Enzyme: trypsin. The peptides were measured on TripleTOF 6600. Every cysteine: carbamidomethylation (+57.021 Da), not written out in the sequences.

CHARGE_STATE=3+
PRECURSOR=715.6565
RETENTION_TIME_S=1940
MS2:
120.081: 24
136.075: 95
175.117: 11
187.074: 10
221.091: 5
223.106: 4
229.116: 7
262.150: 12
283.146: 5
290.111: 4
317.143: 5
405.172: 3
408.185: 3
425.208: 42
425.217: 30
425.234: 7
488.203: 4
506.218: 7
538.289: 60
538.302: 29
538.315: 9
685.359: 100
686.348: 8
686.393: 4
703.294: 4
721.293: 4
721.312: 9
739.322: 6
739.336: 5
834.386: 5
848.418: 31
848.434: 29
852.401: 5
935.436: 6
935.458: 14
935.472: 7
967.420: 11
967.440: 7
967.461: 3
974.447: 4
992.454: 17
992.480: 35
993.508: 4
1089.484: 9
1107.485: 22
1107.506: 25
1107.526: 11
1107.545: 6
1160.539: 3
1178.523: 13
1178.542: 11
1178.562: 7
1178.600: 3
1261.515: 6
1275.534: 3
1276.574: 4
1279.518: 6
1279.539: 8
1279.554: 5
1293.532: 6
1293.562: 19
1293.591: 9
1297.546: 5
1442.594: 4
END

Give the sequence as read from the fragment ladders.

The precursor's neutral mass is 2143.948 Da, given m/z 715.6565 and charge 3+.

y series read C-terminus first; origin at water plus a proton (19.018):
y1 175.117: +156.099 = R
y2 262.150: +87.033 = S
y3 425.217: +163.067 = Y
y4 538.302: +113.085 = L/I
y5 685.359: +147.057 = F
y6 848.434: +163.075 = Y
y7 935.458: +87.024 = S
y8 992.480: +57.022 = G
y9 1107.506: +115.026 = D
y10 1178.542: +71.036 = A
y11 1293.562: +115.020 = D
Delta mass, final y ion to intact peptide (MH+): 851.39 = an unread stretch

With a proton (1.007) as the starting point, the b ladder from the N-terminus reads:
b2 221.091: +220.084 = a gap, perhaps G + Y
b? 739.322: +518.231 = an unread stretch
b? 852.401: +113.079 = L/I
b? 967.440: +115.039 = D
b? 1297.546: +330.106 = an unread stretch

Sequence with mass gaps: {220.084}{518.231}LDADGSYFLYSR. Any L could be I.

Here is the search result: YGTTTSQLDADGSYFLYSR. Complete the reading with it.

220.084: YG, 220.085 by calculation
518.231: TTTSQ, 518.234 by calculation
Total: 2143.970 Da calculated, 2143.948 Da from the precursor.

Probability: 0.99
Peaks accounted for: 120.081 immonium F; 136.075 immonium Y; 175.117 y1; 221.091 b2; 229.116 internal-LD; 262.150 y2; 317.143 internal-TSQ; 405.172 b4-H2O; 408.185 y3-NH3; 425.217 y3; 506.218 b5-H2O; 538.302 y4; 685.359 y5; 721.312 b7-H2O; 739.322 b7; 834.386 b8-H2O; 848.434 y6; 852.401 b8; 935.458 y7; 967.440 b9; 992.480 y8; 1089.484 y9-H2O; 1107.506 y9; 1160.539 y10-H2O; 1178.542 y10; 1279.539 b13-H2O; 1293.562 y11; 1297.546 b13; 1442.594 b14-H2O